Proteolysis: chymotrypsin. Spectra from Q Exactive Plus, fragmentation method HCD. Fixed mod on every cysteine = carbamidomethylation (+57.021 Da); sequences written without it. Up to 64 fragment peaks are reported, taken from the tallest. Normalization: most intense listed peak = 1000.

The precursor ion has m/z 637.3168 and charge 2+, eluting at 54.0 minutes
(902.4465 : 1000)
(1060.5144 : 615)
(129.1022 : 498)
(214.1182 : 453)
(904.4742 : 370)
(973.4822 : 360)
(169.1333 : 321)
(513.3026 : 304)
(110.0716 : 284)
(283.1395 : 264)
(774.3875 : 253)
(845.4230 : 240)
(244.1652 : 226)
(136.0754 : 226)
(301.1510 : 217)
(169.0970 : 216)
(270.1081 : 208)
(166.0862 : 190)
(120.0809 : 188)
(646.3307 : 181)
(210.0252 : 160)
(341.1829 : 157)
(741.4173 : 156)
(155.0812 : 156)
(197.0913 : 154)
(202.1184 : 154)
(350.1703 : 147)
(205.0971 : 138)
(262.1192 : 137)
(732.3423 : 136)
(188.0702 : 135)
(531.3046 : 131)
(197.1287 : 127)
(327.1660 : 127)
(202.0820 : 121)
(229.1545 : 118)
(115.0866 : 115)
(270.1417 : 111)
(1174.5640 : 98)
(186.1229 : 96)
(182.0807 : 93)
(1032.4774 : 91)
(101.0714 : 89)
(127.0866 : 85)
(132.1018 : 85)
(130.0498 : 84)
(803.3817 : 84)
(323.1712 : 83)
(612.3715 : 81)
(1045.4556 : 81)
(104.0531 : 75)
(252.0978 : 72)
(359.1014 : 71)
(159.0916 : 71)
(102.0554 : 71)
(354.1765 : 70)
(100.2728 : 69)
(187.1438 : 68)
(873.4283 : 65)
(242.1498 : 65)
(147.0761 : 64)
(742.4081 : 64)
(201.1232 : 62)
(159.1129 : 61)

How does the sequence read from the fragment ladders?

The precursor at m/z 637.3168, charge 2+, has a neutral mass of 1272.619 Da.

y-ion ladder, read starting at the C-terminus, from H2O plus a proton (19.018):
y1 205.0971: +186.0793 = W
y2 262.1192: +57.0221 = G
y4 531.3046: +269.1854 = a mass that would fit L/I + R
y5 646.3307: +115.0261 = D
y6 774.3875: +128.0568 = Q
y7 845.4230: +71.0355 = A
y8 902.4465: +57.0235 = G
y9 973.4822: +71.0357 = A
y10 1060.5144: +87.0322 = S
y11 1174.5640: +114.0496 = N
From: last y ion; to: whole peptide (MH+); difference: 99.06 = V

Reading the b ions from the N-terminus, with a proton (1.007) as the start:
b2 214.1182: +213.1109 = a mass that would fit G + R, or N + V
b3 301.1510: +87.0328 = S

Together the steps give VNSAGAQD[269.1854 Da]GW, with each open stretch written as its mass.

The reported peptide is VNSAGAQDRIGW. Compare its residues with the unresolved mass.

269.1854 = RI (calculated 269.185)
The peptide's calculated mass is 1272.621 Da.

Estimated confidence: 0.99
Matched peaks:
  101.0714 imm Q
  159.0916 imm W
  186.1229 a2
  197.0913 b2-17
  202.0820 internal NS
  205.0971 y1
  214.1182 b2
  262.1192 y2
  283.1395 b3-18
  301.1510 b3
  354.1765 b4-18
  531.3046 y4
  646.3307 y5
  774.3875 y6
  845.4230 y7
  902.4465 y8
  973.4822 y9
  1060.5144 y10
  1174.5640 y11